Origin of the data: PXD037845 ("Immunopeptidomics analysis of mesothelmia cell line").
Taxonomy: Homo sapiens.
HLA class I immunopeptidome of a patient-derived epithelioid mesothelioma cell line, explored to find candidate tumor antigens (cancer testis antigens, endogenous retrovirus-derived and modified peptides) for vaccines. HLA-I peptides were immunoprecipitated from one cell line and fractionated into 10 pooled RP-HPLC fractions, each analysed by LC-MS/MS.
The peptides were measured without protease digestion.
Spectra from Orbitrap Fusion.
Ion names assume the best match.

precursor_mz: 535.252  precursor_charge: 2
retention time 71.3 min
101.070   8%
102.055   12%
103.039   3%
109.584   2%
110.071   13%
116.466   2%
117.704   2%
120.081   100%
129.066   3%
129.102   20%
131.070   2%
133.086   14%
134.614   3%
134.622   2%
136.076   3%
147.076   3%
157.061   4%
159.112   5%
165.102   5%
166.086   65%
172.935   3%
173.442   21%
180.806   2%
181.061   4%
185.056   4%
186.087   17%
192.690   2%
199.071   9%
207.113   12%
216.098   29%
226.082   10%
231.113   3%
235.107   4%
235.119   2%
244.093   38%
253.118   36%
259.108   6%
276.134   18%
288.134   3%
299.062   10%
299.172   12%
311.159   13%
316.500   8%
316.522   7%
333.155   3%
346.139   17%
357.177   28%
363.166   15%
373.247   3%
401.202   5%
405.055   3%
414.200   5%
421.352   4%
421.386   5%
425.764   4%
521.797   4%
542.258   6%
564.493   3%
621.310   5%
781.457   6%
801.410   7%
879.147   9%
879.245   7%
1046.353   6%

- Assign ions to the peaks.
  166.086 y_1 | 253.118 y_2 | 244.093 b_2 | 357.177 b_3 | 414.200 b_4 | 542.258 b_5 | 235.107 y_2-H2O | 363.166 y_3-H2O | 226.082 b_2-H2O | 216.098 a_2 | 186.087 int. GQ | 276.134 int. QF | 299.172 int. IGQ | 333.155 int. GQF | 101.070 imm. Q | 102.055 imm. E | 120.081 imm. F

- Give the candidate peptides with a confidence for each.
  NEIGQFQSF [firm, 99%]

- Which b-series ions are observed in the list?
  b2, b3, b4 and b5.

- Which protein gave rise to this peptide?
  Solute carrier family 35 member G2 (SLC35G2, Q8TBE7), residues 85 to 93.

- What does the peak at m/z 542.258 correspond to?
  The ion b_5 gives the peak at m/z 542.258; it corresponds to the first 5 residues (NEIGQ), charge 1+.